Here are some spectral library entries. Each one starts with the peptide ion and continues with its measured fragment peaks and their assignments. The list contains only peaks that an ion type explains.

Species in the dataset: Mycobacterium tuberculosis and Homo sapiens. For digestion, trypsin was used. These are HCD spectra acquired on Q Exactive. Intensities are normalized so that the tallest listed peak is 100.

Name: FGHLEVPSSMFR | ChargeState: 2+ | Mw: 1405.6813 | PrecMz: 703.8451
mz 102.055 abund 5 "imm E"
mz 110.071 abund 100 "imm H"
mz 120.081 abund 39 "imm F"
mz 158.092 abund 6 "y1-NH3"
mz 167.093 abund 6 "int(GH-CO)"
mz 175.119 abund 25 "y1"
mz 195.088 abund 14 "int(GH)"
mz 197.128 abund 4 "int(VP)"
mz 215.139 abund 4 "int(LE-CO)"
mz 223.155 abund 18 "int(HL-CO)"
mz 243.132 abund 5 "int(LE)"
mz 251.149 abund 21 "int(HL)"
mz 305.160 abund 5 "y2-NH3"
mz 308.170 abund 7 "int(GHL)"
mz 314.160 abund 5 "a3"
mz 324.146 abund 13 "b3-H2O"
mz 342.155 abund 77 "b3"
mz 362.181 abund 8 "int(HLE-H2O)"
mz 380.194 abund 6 "int(HLE)"
mz 427.244 abund 12 "a4"
mz 437.214 abund 6 "int(GHLE)"
mz 455.239 abund 11 "b4"
mz 479.260 abund 4 "int(HLEV)"
mz 556.289 abund 5 "a5"
mz 584.282 abund 19 "b5"
mz 601.802 abund 13 "y10^2+"
mz 630.310 abund 4 "y11^2+"
mz 655.357 abund 4 "a6"
mz 683.351 abund 7 "b6"
mz 707.316 abund 10 "y6-NH3"
mz 724.343 abund 84 "y6"
mz 823.411 abund 40 "y7"
mz 934.443 abund 8 "y8-H2O"
mz 952.453 abund 72 "y8"
mz 1065.537 abund 57 "y9"
Assignment confidence: 0.99

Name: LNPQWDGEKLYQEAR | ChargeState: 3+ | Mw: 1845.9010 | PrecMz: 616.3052
mz 101.071 abund 29 "imm Q"
mz 102.055 abund 21 "imm E"
mz 136.075 abund 82 "imm Y"
mz 159.091 abund 47 "imm W"
mz 175.119 abund 83 "y1"
mz 200.139 abund 37 "a2"
mz 211.107 abund 47 "b2-NH3"
mz 228.134 abund 60 "b2"
mz 246.155 abund 56 "y2"
mz 503.258 abund 41 "y4"
mz 527.222 abund 20 "int(PQWD)"
mz 540.597 abund 24 "y13^3+"
mz 547.285 abund 30 "y9^2+"
mz 604.798 abund 23 "y10^2+"
mz 666.318 abund 100 "y5"
mz 697.837 abund 63 "y11^2+"
mz 752.861 abund 28 "y12-H2O^2+"
mz 753.356 abund 48 "y12-NH3^2+"
mz 762.374 abund 21 "y6-NH3"
mz 779.402 abund 64 "y6"
mz 810.391 abund 55 "y13^2+"
mz 907.499 abund 29 "y7"
mz 1093.562 abund 43 "y9"
mz 1208.588 abund 30 "y10"
mz 1394.670 abund 35 "y11"
Assignment confidence: 0.99

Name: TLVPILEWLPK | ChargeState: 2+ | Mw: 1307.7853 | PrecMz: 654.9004
mz 129.102 abund 4 "y1-H2O"
mz 147.113 abund 7 "y1"
mz 159.091 abund 7 "imm W"
mz 183.149 abund 30 "int(PI-CO)"
mz 187.144 abund 100 "a2"
mz 197.129 abund 2 "b2-H2O"
mz 211.144 abund 16 "int(PI)"
mz 215.139 abund 91 "b2"
mz 243.133 abund 2 "int(LE)"
mz 244.165 abund 27 "y2"
mz 314.205 abund 3 "b3"
mz 324.227 abund 9 "int(PIL)"
mz 357.249 abund 2 "y3"
mz 429.211 abund 13 "int(LEW)"
mz 453.272 abund 17 "int(PILE)"
mz 498.299 abund 14 "y8^2+"
mz 526.264 abund 2 "int(EWLP)"
mz 542.298 abund 4 "int(ILEW)"
mz 543.326 abund 4 "y4"
mz 595.365 abund 2 "y10-H2O^2+"
mz 639.346 abund 17 "int(PILEW)"
mz 672.365 abund 3 "y5"
mz 752.431 abund 19 "int(PILEWL)"
mz 785.448 abund 21 "y6"
mz 898.529 abund 8 "y7"
mz 995.592 abund 25 "y8"
Assignment confidence: 0.99